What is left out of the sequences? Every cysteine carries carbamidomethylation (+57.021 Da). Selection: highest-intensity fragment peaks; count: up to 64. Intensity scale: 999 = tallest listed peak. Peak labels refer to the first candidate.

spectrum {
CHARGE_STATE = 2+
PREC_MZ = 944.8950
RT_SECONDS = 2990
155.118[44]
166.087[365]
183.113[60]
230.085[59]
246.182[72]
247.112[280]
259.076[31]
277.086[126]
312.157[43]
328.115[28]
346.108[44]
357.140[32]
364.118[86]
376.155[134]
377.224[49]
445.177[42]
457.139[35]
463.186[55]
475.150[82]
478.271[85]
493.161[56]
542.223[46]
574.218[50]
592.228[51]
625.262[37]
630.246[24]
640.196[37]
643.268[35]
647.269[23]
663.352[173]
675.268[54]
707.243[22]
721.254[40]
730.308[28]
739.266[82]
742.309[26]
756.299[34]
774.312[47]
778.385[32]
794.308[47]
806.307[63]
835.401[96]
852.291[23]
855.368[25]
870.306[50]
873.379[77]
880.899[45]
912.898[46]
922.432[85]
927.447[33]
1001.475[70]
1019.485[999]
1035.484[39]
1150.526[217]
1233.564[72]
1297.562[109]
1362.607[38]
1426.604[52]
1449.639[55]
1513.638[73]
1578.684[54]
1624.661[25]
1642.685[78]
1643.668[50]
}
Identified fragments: y2 +VK = 246.182, y3 +M = 377.224, y4 +T = 478.271, y6 +GQ = 663.352, y7 +D = 778.385, y8 +G = 835.401, y9 +S = 922.432, y10 +P = 1019.485, y11 +M = 1150.526, y12 +M[Oxidation] = 1297.562, y13 +E = 1426.604, y14 +S = 1513.638, y15 +E = 1642.685, b2 +VM[Oxidation] = 247.112, b3 +E = 376.155, b4 +S = 463.186, b5 +E = 592.228, b6 +M[Oxidation] = 739.266, b7 +M = 870.306, y10-H2O = 1001.475, y12-CH4SO = 1233.564, y13-CH4SO = 1362.607, y14-CH4SO = 1449.639, y15-CH4SO = 1578.684, y15-H2O = 1624.661, b2-CH4SO = 183.113, b3-CH4SO = 312.157, b4-H2O = 445.177, b5-H2O = 574.218, b6-CH4SO = 675.268, b6-H2O = 721.254, b7-CH4SO = 806.307, b7-H2O = 852.291, prec-CH4SO²⁺ = 912.898, int. M[Oxidation]E-H2O = 259.076, int. M[Oxidation]E = 277.086, int. M[Oxidation]ES-H2O = 346.108, int. PSGD = 357.140, int. M[Oxidation]ES = 364.118, int. M[Oxidation]ESE = 493.161, int. PSGDGQ = 542.223
Plausible peptides:
1. VM[Oxidation]ESEM[Oxidation]MPSGDGQTMVK (0.99)
Modifications: oxidation on M2 and oxidation on M6
Chemical formula: C74H125N19O30S4
Theoretical neutral mass: 1887.7723 Da
Mass error: +1.7 ppm
Matched intensity: 76%
Bonds covered: 13 of 16
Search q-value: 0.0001
Neutral mass: 1887.775 Da
Order not shown by the fragments: V1-M2, G12-Q13, V16-K17

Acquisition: Material from Bombyx mori was analysed. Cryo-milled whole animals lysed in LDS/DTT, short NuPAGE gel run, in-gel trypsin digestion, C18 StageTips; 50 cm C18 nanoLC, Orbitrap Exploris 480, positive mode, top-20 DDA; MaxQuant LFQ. The sample: material: whole animal; time: pupa, day 3 post-pupation; stage: pupa. The protease used was trypsin. MS instrument: Orbitrap Exploris 480 | fragmentation: HCD.